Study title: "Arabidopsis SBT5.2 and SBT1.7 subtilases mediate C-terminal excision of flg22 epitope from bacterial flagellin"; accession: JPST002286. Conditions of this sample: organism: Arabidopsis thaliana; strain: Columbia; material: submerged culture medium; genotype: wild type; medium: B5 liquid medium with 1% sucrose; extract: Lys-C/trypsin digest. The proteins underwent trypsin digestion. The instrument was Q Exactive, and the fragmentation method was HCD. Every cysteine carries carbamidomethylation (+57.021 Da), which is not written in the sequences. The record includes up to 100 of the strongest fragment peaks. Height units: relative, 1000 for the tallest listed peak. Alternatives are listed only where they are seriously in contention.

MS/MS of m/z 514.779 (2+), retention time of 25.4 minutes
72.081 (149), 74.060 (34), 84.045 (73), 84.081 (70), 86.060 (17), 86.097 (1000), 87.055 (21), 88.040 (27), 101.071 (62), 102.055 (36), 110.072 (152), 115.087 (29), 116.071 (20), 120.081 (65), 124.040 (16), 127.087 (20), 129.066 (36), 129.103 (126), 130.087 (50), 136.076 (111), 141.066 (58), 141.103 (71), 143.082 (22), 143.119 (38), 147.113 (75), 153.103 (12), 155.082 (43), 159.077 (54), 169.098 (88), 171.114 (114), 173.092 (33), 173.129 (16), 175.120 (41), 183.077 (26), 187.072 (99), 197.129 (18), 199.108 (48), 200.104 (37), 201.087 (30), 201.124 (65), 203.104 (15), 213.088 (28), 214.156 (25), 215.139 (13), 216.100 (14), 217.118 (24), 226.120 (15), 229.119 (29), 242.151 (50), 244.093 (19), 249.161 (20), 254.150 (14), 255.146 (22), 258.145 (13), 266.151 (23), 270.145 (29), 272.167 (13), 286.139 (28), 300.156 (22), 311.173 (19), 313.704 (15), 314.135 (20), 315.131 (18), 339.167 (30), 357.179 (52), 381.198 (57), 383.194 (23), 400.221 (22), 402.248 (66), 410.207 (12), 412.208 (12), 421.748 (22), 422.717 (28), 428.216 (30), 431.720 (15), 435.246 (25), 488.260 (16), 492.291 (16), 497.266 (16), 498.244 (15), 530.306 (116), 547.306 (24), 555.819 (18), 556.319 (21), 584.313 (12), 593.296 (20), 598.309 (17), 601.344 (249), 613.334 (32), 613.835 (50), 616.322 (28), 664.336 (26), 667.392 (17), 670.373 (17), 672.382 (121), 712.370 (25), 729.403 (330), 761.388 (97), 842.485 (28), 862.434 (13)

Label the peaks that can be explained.
84.045	imm. Q-NH3
86.097	imm. L/I
87.055	imm. N
88.040	imm. D
101.071	imm. Q
115.087	internal AA-CO
129.066	internal GA
143.082	internal AA
143.119	internal LG-CO
159.077	a2
171.114	internal LG
187.072	b2
200.104	internal AQ
201.124	internal DL-CO
229.119	internal DL
242.151	internal LGA
286.139	internal DLG
300.156	b3
339.167	b4-H2O
357.179	b4
400.221	a5
402.248	y3
410.207	b5-H2O
421.748	y8^2
428.216	b5
530.306	y4
584.313	y5-NH3
601.344	y5
672.382	y6
712.370	y7-NH3
729.403	y7
842.485	y8

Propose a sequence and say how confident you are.
1) ADLGAAQNRL 0.99

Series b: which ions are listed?
b2, b3, b4 and b5.